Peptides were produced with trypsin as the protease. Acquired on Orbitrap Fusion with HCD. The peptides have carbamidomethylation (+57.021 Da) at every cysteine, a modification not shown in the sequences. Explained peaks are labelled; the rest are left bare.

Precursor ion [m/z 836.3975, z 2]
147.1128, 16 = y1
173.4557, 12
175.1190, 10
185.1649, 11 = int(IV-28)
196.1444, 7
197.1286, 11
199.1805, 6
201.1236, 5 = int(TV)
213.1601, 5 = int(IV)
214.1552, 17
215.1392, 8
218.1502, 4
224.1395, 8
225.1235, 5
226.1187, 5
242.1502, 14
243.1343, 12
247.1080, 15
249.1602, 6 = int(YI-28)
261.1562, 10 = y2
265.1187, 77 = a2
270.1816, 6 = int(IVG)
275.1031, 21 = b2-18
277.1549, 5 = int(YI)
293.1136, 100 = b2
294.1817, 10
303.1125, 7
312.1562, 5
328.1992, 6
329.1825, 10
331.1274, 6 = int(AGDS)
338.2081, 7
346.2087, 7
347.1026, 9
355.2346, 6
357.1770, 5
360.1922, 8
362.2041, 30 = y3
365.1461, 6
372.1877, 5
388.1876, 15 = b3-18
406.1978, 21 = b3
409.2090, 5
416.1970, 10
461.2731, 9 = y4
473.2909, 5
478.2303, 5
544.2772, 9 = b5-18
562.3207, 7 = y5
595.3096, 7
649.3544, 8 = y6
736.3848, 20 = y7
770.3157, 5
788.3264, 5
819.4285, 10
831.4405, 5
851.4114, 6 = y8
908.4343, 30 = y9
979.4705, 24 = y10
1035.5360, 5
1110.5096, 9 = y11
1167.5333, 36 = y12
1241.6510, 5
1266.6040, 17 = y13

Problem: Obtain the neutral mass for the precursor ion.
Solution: In daltons, 1670.780, from (m/z − 1.00728) × 2.

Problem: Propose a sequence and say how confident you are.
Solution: EYIVGMAGDSSTVTNK
Match confidence: 0.99
Next best: none found

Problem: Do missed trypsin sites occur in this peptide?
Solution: No, none.

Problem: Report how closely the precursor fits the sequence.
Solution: Error -1.0 ppm vs. calculated m/z 836.3984.

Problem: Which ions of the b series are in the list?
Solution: b2 and b3.